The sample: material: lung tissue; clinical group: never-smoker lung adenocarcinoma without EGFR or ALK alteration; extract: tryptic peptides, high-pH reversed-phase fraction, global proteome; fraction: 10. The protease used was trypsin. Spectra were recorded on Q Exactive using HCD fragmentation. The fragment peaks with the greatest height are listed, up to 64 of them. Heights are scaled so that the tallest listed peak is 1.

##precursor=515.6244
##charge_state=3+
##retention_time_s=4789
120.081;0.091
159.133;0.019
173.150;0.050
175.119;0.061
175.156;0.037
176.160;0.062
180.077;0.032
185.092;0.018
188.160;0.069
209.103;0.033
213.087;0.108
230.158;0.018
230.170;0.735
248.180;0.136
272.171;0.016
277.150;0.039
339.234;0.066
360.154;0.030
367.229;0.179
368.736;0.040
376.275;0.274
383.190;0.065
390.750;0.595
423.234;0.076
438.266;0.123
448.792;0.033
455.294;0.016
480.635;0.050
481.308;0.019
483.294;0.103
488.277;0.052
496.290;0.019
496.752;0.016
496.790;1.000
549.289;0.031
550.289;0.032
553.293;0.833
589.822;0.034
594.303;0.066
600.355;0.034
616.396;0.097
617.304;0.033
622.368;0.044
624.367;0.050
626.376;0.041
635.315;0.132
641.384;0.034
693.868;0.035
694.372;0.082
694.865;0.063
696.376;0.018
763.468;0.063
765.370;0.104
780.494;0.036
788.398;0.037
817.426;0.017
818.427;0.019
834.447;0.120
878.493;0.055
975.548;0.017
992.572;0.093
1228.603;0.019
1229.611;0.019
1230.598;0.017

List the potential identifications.
(+229.16)-HADPDFTRK(+229.16) (confident, 99%)

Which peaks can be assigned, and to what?
m/z 496.790: y6²⁺
m/z 553.293: b3
m/z 230.170: whole tag
m/z 390.750: y4²⁺
m/z 376.275: y1
m/z 367.229: b1
m/z 438.266: b2
m/z 213.087: internal-DP
m/z 765.370: b5
m/z 616.396: y3-NH3
m/z 992.572: y6
m/z 120.081: imm(F)
m/z 339.234: a1
m/z 383.190: b5²⁺
m/z 763.468: y4-NH3
m/z 878.493: y5-NH3
m/z 488.277: y6-NH3²⁺
m/z 277.150: b3²⁺
m/z 780.494: y4
m/z 589.822: y8²⁺
m/z 617.304: internal-PDFTR
m/z 360.154: internal-PDF
m/z 185.092: internal-DP-CO
m/z 975.548: y6-NH3

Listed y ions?
y1, y4, y6 and y8.

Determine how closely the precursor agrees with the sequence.
Computed m/z 515.6244, giving +0.1 ppm error.